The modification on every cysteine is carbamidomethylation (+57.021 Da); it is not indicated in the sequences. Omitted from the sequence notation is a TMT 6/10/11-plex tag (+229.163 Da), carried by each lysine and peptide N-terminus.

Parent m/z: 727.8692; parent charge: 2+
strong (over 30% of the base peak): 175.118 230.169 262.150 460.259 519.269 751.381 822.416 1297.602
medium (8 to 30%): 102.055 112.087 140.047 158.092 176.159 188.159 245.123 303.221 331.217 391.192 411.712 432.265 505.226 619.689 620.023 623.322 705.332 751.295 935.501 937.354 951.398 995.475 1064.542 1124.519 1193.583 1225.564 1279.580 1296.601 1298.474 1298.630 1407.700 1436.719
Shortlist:
* TEYQAIEESR (99%)
Modifications: only the fixed ones; Backbone bonds with an ion: 9 of 9; Source protein: protein-tyrosine-phosphatase (NEMVEDRAFT_v1g182236, A7RUW8); Precursor neutral mass: 1453.724 Da; Order not shown by the fragments: none
Interpreted peaks: imm. E 102.06, imm. R-NH3 112.09, y(1)-NH3 158.09, y(1) 175.12, whole tag 230.17, y(2)-NH3 245.12, y(2) 262.15, a(1) 303.22, b(1) 331.22, y(3) 391.19, a(2) 432.27, b(2) 460.26, b(3) 623.32, b(4) 751.38, b(5) 822.42, b(6) 935.50, y(8) 995.48, b(7) 1064.54, y(9) 1124.52, b(8) 1193.58

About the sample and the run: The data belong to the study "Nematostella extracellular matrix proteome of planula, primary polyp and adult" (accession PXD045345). Sample species: Nematostella vectensis. Conditions of this sample: material: decellularized mesoglea (extracellular matrix). The protease here was trypsin. The experiment used Q Exactive as its mass spectrometer.